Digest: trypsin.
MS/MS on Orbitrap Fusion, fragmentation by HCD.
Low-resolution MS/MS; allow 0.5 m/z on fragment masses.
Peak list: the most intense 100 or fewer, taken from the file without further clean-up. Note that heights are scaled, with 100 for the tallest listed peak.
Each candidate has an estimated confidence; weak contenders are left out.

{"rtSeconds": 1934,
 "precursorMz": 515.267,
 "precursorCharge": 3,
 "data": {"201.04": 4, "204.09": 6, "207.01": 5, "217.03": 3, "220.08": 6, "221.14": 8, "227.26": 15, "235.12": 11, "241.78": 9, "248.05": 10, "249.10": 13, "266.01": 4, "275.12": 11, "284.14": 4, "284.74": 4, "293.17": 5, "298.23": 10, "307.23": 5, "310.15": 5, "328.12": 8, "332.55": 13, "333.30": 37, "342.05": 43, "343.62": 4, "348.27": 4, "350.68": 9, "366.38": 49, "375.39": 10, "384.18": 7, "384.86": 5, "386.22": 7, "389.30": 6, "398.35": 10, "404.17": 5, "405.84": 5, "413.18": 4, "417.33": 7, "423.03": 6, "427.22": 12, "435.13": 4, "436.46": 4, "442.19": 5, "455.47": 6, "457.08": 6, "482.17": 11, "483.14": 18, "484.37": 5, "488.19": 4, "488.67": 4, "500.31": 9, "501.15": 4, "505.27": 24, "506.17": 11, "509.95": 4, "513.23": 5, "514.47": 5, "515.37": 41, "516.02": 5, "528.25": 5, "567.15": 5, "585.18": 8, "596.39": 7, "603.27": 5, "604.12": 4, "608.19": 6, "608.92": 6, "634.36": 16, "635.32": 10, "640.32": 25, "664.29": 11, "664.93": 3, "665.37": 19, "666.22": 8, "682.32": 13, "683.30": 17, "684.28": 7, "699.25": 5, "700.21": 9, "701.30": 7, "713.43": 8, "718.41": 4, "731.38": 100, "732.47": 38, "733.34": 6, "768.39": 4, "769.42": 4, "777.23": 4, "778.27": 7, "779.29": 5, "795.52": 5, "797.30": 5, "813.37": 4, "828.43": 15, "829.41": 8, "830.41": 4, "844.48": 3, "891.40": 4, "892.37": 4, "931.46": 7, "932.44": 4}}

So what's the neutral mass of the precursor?
From (m/z − 1.00728) × 3 we get 1542.779 Da.

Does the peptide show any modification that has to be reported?
The answer is no.

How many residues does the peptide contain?
Residues: 14.

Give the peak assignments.
204.09 [y2], 275.12 [y3], 404.17 [y4], 505.27 [y5], 634.36 [y6], 731.38 [y7], 366.38 [y7++], 844.48 [y8], 931.46 [y9], 640.32 [y12++], 427.22 [y12+++], 500.31 [b4], 350.68 [b6++], 813.37 [b7], 248.05 [b2-H2O], 249.10 [b2-NH3], 482.17 [b4-H2O], 483.14 [b4-NH3], 682.32 [b6-H2O], 683.30 [b6-NH3], 398.35 [b7-H2O++], 700.21 [b6 or y13-NH3++], 501.15 [b4 isotope], 506.17 [y5 isotope], 684.28 [b6-NH3 isotope], 732.47 [y7 isotope], 932.44 [y9 isotope]

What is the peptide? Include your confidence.
#1 QHPHLSIPETEAGK	99%

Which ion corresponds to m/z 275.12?
Peak m/z 275.12 -> y3: the last 3 residues (AGK), charge 1+.

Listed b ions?
b4, b6 and b7.

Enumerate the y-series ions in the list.
y2, y3, y4, y5, y6, y7, y8, y9 and y12.